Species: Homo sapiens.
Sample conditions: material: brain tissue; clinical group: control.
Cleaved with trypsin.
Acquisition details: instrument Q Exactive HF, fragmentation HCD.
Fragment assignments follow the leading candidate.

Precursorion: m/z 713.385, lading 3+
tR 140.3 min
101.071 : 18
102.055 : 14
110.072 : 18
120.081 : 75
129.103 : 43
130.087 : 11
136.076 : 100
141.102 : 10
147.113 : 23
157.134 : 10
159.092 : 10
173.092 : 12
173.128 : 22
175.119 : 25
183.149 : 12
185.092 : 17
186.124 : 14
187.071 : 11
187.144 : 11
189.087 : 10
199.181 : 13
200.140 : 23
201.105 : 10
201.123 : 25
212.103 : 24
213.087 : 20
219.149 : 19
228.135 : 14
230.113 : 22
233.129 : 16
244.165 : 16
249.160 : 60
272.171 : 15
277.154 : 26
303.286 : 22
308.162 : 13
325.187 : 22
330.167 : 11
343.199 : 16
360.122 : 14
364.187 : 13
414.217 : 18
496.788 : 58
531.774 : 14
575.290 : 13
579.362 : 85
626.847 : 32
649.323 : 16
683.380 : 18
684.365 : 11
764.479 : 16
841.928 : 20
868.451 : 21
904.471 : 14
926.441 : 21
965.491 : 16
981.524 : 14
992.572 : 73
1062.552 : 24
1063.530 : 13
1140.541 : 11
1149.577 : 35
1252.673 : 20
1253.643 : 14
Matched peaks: 175.119 y1 | 272.171 y2 | 579.362 y5 | 764.479 y7 | 992.572 y9 | 496.788 y9²⁺ | 626.847 y11²⁺ | 684.365 y12²⁺ | 841.928 y15²⁺ | 230.113 b2 | 343.199 b3 | 212.103 b2-H2O | 213.087 b2-NH3 | 325.187 b3-H2O | 965.491 b9-H2O | 101.071 a1 | 173.128 int(TV-CO) | 186.124 int(GK) | 201.123 int(TV) | 330.167 int(IDT) | 414.217 int(PMGK) | 136.076 imm. Y
Best match: QTIIDTVDPYPMGKPPLPR (confidence 99%)
Calculated monoisotopic mass: 2137.1242 Da | Intensity explained: 45% | Bond coverage: 10 of 18 | From protein: Isoform 2 of Rap guanine nucleotide exchange factor 2 (RAPGEF2, Q9Y4G8-2) | Position in protein: 153-171 | Neutral mass: 2137.133 Da | Order not fixed by the main ion series: Q1-T2, D5-V7, P9-Y10, P11-M12, G13-K14, P15-L17